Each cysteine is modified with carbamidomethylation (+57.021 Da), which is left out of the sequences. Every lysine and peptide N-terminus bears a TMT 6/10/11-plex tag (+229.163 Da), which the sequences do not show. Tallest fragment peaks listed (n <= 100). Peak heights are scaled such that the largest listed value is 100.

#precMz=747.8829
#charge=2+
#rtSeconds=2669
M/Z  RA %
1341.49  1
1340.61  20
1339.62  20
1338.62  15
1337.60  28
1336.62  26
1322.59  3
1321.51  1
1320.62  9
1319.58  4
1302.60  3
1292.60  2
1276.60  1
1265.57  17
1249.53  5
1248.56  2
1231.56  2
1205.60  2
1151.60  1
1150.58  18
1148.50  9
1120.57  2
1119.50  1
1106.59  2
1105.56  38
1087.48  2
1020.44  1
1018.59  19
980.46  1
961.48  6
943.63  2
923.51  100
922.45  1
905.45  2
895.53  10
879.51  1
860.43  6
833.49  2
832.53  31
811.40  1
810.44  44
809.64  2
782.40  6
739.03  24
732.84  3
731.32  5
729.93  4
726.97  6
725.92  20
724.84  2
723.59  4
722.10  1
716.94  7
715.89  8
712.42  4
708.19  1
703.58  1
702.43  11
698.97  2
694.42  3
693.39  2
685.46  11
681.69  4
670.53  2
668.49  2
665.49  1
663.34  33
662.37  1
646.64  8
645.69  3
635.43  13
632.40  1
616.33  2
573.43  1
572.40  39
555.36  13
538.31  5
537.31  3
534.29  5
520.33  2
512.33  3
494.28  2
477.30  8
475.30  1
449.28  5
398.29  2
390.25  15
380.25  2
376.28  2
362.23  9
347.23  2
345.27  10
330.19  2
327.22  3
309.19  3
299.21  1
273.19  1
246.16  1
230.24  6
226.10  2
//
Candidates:
  CSGEFLPQTAR	99%
Modified residues: only the fixed ones
Theoretical neutral mass: 1493.7500 Da
Precursor mass error: +0.9 ppm
Bonds covered: 9 of 10
Source protein: Ubiquitin-associated and SH3 domain-containing protein A (UBASH3A, P57075)
Position in protein: 371-381
Neutral mass: 1493.751 Da
Annotated peaks: a1 = 362.23, b1 = 390.25, a2 = 449.28, b2 = 477.30, b3 = 534.29, y5-NH3 = 555.36, y5 = 572.40, y5 isotope = 573.43, a4 = 635.43, b4 = 663.34, y6-NH3 = 668.49, y6 = 685.46, parent-H2O++ = 739.03, a5 = 782.40, b5 = 810.44, b5 isotope = 811.40, y7 = 832.53, y7 isotope = 833.49, a6 = 895.53, b6-H2O = 905.45, b6 = 923.51, y8 = 961.48, y9 = 1018.59, y10 = 1105.56, y10 isotope = 1106.59, b8 = 1148.50, b9 = 1249.53, b10-H2O = 1302.60, b10 = 1320.62, b10 isotope = 1321.51

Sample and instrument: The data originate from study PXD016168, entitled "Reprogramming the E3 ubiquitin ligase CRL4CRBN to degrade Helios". Derived from Homo sapiens. The sample: run type: fraction series; strain: Jurkat; material: cells; health: T-cell acute lymphoblastic leukemia cell line; time: 4 hours; tmt channels: vehicle (DMSO) x3, ALV1 1 µM, ALV2 1 µM; fraction: 6. The protein sample was treated with trypsin for digestion. MS2 spectra: CID, acquired on Orbitrap Fusion Lumos. MS2 resolution: low (0.5 m/z tolerance).